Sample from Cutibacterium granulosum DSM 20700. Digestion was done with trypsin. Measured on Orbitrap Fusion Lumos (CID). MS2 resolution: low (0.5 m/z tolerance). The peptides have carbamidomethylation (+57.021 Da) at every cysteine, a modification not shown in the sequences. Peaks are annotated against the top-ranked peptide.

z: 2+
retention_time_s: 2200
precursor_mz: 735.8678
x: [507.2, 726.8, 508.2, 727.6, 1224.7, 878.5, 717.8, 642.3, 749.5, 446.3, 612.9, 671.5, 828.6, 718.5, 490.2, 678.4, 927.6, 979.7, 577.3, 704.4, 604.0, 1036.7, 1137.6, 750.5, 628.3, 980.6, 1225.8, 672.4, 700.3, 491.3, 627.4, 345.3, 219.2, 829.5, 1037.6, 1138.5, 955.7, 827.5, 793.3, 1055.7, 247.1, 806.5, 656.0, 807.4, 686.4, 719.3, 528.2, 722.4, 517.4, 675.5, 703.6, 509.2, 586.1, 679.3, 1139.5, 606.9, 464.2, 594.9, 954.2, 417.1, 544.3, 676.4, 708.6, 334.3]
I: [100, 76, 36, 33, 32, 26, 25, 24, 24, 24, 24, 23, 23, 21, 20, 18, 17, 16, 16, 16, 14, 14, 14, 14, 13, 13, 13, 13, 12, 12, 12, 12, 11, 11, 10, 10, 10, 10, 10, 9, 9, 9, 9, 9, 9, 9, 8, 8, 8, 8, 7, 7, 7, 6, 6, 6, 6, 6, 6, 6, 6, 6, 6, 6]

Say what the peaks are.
{"y(3)": 345.3, "y(4)": 446.3, "y(5)": 577.3, "y(6)": 678.4, "y(7)": 749.5, "y(8)": 878.5, "y(9)": 979.7, "y(9)++": 490.2, "y(10)": 1036.7, "y(11)": 1137.6, "y(12)": 1224.7, "y(12)++": 612.9, "b(2)": 247.1, "b(3)": 334.3, "b(7)": 722.4, "b(8)": 793.3, "b(4)-H2O": 417.1, "b(7)-H2O": 704.4, "a(2)": 219.2, "a(5)": 464.2, "prec-H2O++": 726.8, "y(6) 13C": 679.3, "y(7) 13C": 750.5, "y(9) 13C": 980.6, "y(10) 13C": 1037.6, "y(11) 13C": 1138.5, "y(12) 13C": 1225.8}

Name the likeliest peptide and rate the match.
FVSTGTEATMTAVR
Match probability: 99%

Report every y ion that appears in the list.
y3, y4, y5, y6, y7, y8, y9, y10, y11 and y12.

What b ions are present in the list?
b2, b3, b7 and b8.

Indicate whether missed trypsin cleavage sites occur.
It has none.

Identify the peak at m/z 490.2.
m/z 490.2: y(9)++, the last 9 residues (TEATMTAVR), charge 2+.